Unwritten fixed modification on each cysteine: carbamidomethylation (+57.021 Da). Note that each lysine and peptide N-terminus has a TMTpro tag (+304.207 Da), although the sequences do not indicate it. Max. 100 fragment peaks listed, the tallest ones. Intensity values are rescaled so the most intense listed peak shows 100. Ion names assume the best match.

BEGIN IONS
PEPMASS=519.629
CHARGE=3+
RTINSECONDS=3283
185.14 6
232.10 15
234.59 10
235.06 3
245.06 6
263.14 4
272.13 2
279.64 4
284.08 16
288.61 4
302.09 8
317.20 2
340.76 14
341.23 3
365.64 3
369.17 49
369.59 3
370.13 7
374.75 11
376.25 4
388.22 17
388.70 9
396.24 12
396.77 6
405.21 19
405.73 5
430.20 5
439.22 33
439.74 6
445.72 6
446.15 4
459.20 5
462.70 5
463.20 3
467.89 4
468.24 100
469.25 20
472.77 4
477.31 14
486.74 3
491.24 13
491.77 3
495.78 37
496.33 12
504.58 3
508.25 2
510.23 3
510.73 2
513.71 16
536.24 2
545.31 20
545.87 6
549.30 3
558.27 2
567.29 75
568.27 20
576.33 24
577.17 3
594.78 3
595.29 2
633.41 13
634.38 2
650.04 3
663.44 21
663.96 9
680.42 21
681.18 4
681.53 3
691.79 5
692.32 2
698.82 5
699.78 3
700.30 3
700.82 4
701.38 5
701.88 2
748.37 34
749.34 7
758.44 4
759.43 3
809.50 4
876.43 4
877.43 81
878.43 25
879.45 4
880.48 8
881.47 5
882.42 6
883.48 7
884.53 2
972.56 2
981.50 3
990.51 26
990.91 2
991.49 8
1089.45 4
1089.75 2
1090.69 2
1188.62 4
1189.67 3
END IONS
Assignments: y2 (232.10), y3 (369.17), y4 (468.24), y4²⁺ (234.59), y5 (567.29), y5²⁺ (284.08), y6 (680.42), y6²⁺ (340.76), y7 (809.50), y7²⁺ (405.21), y8²⁺ (462.70), y9 (981.50), y9²⁺ (491.24), b1 (376.25), b2 (477.31), b3 (576.33), b4 (633.41), b5 (748.37), b5²⁺ (374.75), b6 (877.43), b6²⁺ (439.22), b7 (990.51), b7²⁺ (495.78), b8²⁺ (545.31), b9 (1188.62), b9²⁺ (594.78), b10²⁺ (663.44), y5-H2O (549.30), y7-H2O²⁺ (396.24), p-H2O³⁺ (513.71), y4+i (469.25), y5+i (568.27), b3+i (577.17), b4+i (634.38), b5+i (749.34), b6+i (878.43), b9+i (1189.67)
Plausible peptides:
1. ATVGDELVVHGR (0.99)
Modified residues: only the fixed ones
Intensity explained: 73%
Cleavages seen: 10 of 11
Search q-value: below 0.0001
Protein: DUF1918 domain-containing protein (KY5_1384, A0A291Q468)
Precursor neutral mass: 1555.865 Da
Stretches of unproven order: G11-R12

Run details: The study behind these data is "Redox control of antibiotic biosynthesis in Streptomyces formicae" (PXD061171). Taxonomy: Streptomyces formicae. The sample: material: whole-cell biomass; medium: SFM agar; time: 5 days growth. Digestion enzyme: trypsin. For these measurements the instrument was Orbitrap Eclipse and fragmentation was done by CID. MS2 resolution: low (0.5 m/z tolerance).